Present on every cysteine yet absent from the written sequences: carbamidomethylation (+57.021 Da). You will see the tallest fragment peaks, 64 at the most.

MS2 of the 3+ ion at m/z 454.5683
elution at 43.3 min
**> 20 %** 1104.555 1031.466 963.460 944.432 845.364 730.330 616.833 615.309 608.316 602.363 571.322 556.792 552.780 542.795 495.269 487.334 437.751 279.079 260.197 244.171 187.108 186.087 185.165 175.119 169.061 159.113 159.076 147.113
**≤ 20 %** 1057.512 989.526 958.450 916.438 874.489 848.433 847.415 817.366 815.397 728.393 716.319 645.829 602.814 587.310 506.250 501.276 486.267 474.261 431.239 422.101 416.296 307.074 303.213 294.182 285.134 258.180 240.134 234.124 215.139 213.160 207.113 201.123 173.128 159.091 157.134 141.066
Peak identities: 147.113: y1 +K; 260.197: y2 +L; 437.751: y7²⁺; 989.526: y8 +D; 495.269: y8²⁺; 1104.555: y9 +D; 552.780: y9²⁺; 645.829: y11²⁺ +SV; 159.076: b2 +AS; 141.066: b2-H2O; 240.134: b3-H2O; 486.267: int SRLE
Sequence: ASVDDSRLEELK
Estimated confidence: 99%
Other possibilities: none close
Mods: none; Chemical formula: C56H96N16O23; Precursor mass error: -0.3 ppm; Matched intensity: 24%; Cleavages seen: 7 of 11; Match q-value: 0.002; Observed mass: 1360.683 Da; Peptide ends: one end was not made by the enzyme; Residues the ladder does not order: S6-E10

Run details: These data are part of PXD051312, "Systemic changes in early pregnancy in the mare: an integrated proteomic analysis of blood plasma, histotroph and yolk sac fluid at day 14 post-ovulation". The sample is from Equus caballus. Proteins were digested with trypsin. Fragmentation = HCD.